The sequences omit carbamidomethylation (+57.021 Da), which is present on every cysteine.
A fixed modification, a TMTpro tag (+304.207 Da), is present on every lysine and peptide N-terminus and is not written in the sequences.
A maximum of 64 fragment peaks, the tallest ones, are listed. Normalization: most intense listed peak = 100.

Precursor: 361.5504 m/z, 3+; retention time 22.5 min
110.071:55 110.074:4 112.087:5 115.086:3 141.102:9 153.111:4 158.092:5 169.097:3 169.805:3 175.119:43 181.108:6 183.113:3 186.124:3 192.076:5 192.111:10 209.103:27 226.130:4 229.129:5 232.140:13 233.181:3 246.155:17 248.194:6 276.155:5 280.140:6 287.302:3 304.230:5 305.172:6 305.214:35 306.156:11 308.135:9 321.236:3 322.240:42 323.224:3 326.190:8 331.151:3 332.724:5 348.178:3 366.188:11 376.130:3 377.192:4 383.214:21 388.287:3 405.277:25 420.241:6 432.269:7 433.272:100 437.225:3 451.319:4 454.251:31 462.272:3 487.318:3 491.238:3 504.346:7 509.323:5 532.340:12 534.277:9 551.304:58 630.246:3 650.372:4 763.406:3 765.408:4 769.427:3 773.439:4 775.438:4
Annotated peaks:
433.272,b1
551.304,y5
110.071,Imm-H
175.119,y1
305.214,intact tag
454.251,y4
209.103,internal-AH
405.277,a1
383.214,y3
246.155,y2
532.340,b2
366.188,y3-NH3
306.156,internal-PAH
192.111,y3++
534.277,y5-NH3
141.102,internal-PA-CO
504.346,a2
280.140,internal-AHA
181.108,internal-AH-CO
112.087,Imm-R-NH3
276.155,y5++
229.129,y2-NH3
158.092,y1-NH3
377.192,internal-PAHA
650.372,y6
437.225,y4-NH3
169.097,internal-PA
Hits:
1. QVPAHAR (99%)
Formula: C41[13C]7H80N14[15N]2O12
Precursor error: -2.2 ppm
Cleavages seen: 6 of 6
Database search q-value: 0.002
Precursor neutral mass: 1081.629 Da
Stretches of unproven order: none

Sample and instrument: The sample was taken from Homo sapiens. enzyme=trypsin. Peptides were fragmented with HCD and the spectra were recorded on Orbitrap Exploris 480.